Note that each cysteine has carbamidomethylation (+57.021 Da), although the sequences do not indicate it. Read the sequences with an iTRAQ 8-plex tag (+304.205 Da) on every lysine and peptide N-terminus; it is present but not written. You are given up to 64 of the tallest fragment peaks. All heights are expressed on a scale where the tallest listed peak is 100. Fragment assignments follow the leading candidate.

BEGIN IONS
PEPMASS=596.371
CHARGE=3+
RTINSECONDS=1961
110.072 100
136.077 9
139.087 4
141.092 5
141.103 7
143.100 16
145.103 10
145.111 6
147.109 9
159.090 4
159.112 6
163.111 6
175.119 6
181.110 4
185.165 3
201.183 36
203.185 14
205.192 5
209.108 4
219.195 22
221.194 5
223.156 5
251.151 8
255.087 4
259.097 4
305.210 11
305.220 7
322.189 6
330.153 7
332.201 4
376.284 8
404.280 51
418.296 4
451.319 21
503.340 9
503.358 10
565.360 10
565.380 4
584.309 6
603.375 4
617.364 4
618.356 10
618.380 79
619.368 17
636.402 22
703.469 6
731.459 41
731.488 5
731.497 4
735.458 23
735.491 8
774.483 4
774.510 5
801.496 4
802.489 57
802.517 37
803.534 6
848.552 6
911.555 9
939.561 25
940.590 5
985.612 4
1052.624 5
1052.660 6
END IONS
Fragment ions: {"y1": 451.319, "y2": 565.360, "y3": 636.402, "y4": 735.458, "y5": 848.552, "y6": 985.612, "b1": 404.280, "b2": 503.358, "b3": 618.380, "b4": 731.459, "b5": 802.489, "b6": 939.561, "b7": 1052.624, "y3-NH3": 619.368, "a1": 376.284, "a4": 703.469, "int(HL-CO)": 223.156, "int(HL)": 251.151, "int(LAH)": 322.189, "immonium H": 110.072}
Interpretation: VVDLAHLVANK (99%)
Mods: only the fixed ones | Chemical formula: C67[13C]14H139N21[15N]2O21 | Calculated mass: 1786.0926 Da | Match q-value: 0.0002 | Order taken from the database: none

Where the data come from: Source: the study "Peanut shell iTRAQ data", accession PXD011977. Organism: Arachis hypogaea. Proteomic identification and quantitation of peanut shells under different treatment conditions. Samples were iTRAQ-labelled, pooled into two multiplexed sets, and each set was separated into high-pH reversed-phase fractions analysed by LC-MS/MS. Sample details: run type: fraction series; material: shell; extract: high-pH reversed-phase peptide fraction; itraq channels: mixed treatment conditions. Cleavage enzyme: trypsin. MS/MS acquired on TripleTOF 5600.